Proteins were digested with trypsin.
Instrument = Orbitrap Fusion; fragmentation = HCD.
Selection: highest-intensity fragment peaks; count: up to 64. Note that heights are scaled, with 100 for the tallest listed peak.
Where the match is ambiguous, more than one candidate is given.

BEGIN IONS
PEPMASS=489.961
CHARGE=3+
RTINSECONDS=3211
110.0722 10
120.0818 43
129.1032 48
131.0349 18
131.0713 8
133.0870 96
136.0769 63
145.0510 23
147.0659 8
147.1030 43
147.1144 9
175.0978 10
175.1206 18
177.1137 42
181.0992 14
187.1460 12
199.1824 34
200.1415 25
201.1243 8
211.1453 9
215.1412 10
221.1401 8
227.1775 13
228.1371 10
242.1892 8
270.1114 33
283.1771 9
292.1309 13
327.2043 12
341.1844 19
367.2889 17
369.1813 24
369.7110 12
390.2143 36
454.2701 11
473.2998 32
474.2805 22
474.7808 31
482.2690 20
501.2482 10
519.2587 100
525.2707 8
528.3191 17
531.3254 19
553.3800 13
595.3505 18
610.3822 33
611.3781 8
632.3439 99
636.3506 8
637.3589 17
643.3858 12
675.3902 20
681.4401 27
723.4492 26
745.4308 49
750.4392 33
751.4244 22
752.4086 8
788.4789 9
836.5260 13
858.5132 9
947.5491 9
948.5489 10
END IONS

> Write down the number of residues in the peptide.
A total of 13 residues.

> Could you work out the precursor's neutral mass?
Neutral mass = 3 × (m/z − 1.00728) = 1466.861 Da.

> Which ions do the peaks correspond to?
175.1206 → y_1
242.1892 → b_2
270.1114 → int(PGD)
369.1813 → int(PGDV)
390.2143 → y_3
482.2690 → int(PGDVL)
501.2482 → y_4-H2O
519.2587 → y_4
531.3254 → b_10-NH3²⁺
595.3505 → int(PGDVLL)
632.3439 → y_5
723.4492 → b_7
745.4308 → y_6
836.5260 → b_8
858.5132 → y_7

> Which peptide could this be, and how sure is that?
LKPGDVLLIENTR (99%)